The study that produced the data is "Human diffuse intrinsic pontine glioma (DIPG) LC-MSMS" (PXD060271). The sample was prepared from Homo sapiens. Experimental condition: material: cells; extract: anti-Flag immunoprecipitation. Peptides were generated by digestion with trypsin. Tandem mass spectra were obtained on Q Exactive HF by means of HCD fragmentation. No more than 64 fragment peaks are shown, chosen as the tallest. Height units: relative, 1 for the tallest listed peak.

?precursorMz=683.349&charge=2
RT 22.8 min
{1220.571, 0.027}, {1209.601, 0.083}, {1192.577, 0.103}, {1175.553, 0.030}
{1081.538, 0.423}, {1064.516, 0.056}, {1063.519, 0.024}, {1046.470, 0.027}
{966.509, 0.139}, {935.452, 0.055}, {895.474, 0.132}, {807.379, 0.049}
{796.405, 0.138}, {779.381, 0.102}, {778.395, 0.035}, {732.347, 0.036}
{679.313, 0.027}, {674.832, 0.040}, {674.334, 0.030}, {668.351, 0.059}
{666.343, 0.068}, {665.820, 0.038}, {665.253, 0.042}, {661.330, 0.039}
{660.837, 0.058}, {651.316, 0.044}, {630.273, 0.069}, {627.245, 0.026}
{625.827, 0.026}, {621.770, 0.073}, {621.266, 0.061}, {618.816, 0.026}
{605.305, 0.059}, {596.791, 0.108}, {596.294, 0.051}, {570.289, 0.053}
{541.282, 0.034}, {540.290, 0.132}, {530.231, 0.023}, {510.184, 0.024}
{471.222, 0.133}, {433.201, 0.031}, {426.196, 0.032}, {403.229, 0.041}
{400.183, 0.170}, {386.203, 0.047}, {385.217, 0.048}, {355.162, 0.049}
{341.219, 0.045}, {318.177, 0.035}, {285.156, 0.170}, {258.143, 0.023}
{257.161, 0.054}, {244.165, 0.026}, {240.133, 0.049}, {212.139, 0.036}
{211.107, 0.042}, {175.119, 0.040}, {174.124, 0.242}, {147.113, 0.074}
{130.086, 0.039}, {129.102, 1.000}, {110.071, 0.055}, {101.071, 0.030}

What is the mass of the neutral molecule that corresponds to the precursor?
Take the m/z, subtract 1.00728, multiply what remains by 2, and you get 1364.683 Da.

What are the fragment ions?
y1 +K at 147.11, y3 +QQ at 403.23, y4 +H at 540.29, y5 +Q at 668.35, y6 +Q at 796.41, y7 +V at 895.47, y8 +A at 966.51, y9 +D at 1081.54, y10 +Q at 1209.60, y10²⁺ at 605.31, b2 +[+57.0215]-VQ at 285.16, b3 +D at 400.18, b4 +A at 471.22, b5 +V at 570.29, y1-NH3 at 130.09, y2-NH3 at 258.14, y3-H2O at 385.22, y3-NH3 at 386.20, y5-NH3 at 651.32, y6-NH3 at 779.38, y9-H2O at 1063.52, y9-NH3 at 1064.52, y10-NH3 at 1192.58, y10-H2O²⁺ at 596.29, y10-NH3²⁺ at 596.79, a1 at 129.10, a2 at 257.16, precursor-H2O²⁺ at 674.33, precursor-NH3²⁺ at 674.83, imm(Q) at 101.07, imm(H) at 110.07

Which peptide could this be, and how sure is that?
- [+57.0215]-VQDAVQQHQQK (confidence 85%)
- other (confidence 15%)

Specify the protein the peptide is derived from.
ATPase family AAA domain-containing protein 3A (ATAD3A, Q9NVI7), residues 558 to 568.

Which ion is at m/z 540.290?
The peak at m/z 540.290 comes from y4, that is, the last 4 residues (HQQK), charge 1+.

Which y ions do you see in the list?
y1, y3, y4, y5, y6, y7, y8, y9 and y10.